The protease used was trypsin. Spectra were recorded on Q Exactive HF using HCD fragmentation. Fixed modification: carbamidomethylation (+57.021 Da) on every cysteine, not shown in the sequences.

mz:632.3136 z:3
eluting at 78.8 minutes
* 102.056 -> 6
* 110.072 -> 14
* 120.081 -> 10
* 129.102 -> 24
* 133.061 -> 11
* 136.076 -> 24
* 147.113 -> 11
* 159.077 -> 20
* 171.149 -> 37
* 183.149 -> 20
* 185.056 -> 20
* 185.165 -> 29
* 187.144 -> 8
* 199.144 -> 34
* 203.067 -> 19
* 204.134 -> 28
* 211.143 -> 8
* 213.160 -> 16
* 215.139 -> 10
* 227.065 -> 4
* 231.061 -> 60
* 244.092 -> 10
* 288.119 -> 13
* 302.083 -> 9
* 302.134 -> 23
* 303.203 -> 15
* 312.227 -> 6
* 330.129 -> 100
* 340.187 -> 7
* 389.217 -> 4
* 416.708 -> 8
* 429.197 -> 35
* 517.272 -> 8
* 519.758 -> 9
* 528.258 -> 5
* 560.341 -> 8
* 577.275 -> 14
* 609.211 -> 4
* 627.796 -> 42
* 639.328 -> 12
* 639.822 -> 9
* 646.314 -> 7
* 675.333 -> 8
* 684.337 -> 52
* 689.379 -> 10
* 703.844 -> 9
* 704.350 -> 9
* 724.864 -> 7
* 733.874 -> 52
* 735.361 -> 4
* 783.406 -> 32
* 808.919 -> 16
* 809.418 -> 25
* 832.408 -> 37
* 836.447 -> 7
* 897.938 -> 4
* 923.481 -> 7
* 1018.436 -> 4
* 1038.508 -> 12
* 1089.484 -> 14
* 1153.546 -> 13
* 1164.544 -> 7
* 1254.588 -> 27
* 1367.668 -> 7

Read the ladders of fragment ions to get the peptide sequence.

The 3+ precursor ion, m/z 632.3136, has neutral mass 1893.919 Da.

The y ladder begins at 19.018 (water plus a proton) and is read from the C-terminus:
y1 147.113: +128.095 = K
y2 204.134: +57.021 = G
y3 303.203: +99.069 = V
y5 560.341: +257.138 = a gap that could be E + K, or R + T
y6 689.379: +129.038 = E
y7 836.447: +147.068 = F
y8 923.481: +87.034 = S
y9 1038.508: +115.027 = D
y10 1153.546: +115.038 = D
y11 1254.588: +101.042 = T
y12 1367.668: +113.080 = L/I
Intact peptide (MH+) less the final y ion: 527.26 = a gap, left open

b-ion series, N-terminus onward, starting at 1.007 (a proton):
b2 231.061: +230.054 = perhaps D + D
b3 330.129: +99.068 = V
b4 429.197: +99.068 = V

Given the precursor mass, the b ion at 429.197 and the y ion at 1367.668 break bonds that are 99.07 apart: V

Reading, N- to C-terminus: <gap 230.054>VVVLTDDSFE<gap 257.138>VGK (unresolved stretches are given as masses). Each L may be isoleucine.

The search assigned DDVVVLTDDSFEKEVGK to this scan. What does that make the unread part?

230.054 = DD (calculated 230.054)
257.138 = KE (calculated 257.138)
Peptide mass: 1893.921 Da (calculated).

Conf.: 99%
Annotation:
102.056 → Imm-E
120.081 → Imm-F
129.102 → y1-H2O
147.113 → y1
171.149 → int VV-CO
185.165 → int VL-CO
187.144 → int LT-CO
199.144 → int VV
203.067 → a2
204.134 → y2
213.160 → int VL
215.139 → int LT
231.061 → b2
302.134 → a3
303.203 → y3
312.227 → int VVL
330.129 → b3
429.197 → b4
519.758 → y9++
560.341 → y5
577.275 → y10++
627.796 → y11++
675.333 → y12-H2O++
684.337 → y12++
689.379 → y6
724.864 → y13-H2O++
733.874 → y13++
783.406 → y14++
836.447 → y7
923.481 → y8
1038.508 → y9
1153.546 → y10
1254.588 → y11
1367.668 → y12